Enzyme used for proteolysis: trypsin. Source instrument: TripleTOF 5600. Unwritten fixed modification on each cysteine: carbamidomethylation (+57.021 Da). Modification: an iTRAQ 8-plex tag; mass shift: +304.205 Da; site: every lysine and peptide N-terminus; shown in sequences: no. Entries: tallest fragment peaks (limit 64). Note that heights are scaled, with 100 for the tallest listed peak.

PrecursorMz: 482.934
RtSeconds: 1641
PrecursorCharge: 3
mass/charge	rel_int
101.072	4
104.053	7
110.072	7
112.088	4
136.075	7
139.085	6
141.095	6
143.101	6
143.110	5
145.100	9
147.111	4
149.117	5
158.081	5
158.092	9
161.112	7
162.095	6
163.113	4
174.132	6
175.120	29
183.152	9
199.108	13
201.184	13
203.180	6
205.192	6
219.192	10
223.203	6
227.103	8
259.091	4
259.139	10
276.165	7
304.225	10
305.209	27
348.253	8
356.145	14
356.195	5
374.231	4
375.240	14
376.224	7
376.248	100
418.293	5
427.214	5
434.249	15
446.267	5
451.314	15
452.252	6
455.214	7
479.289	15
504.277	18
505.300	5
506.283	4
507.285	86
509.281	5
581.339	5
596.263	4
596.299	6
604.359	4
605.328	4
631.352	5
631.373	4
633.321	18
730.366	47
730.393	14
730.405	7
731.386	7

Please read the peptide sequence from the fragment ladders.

Since the precursor at m/z 482.934 has charge 3+, its neutral mass is 1445.780 Da.

The y ions, taken from the C-terminus, build up from water plus a proton (19.018):
y1 175.120: +156.102 = R
y2 276.165: +101.045 = T
y3 375.240: +99.075 = V
y4 504.277: +129.037 = E
y5 633.321: +129.044 = E
y6 730.366: +97.045 = P
From the final y ion to the full peptide (MH+): 716.42 = a stretch of undetermined residues

Starting from a proton (1.007), the b series reads from the N-terminus:
b1 376.248: +375.241 = A with the terminal +304.21
b2 507.285: +131.037 = M

The complement of y 730.366 lies 210.14 from b 507.285: a gap (could be L/I + P, in either order)

What the steps support is AM[gap 210.14]PEEVTR; they leave the rest open.

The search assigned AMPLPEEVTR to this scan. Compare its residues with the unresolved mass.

210.14 Da is PL, whose residues add up to 210.137.
Total: 1445.786 Da calculated, 1445.780 Da from the precursor.

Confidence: 0.99
Explained peaks:
mz,ion
104.05,M immonium
112.09,R-NH3 immonium
158.09,y1-NH3
175.12,y1
199.11,PE-CO internal
227.10,PE internal
259.09,EE internal
259.14,y2-NH3
276.17,y2
305.21,cleaved tag
348.25,a1
356.15,PEE internal
375.24,y3
376.25,b1
455.21,PEEV internal
479.29,a2
504.28,y4
507.29,b2
633.32,y5
730.37,y6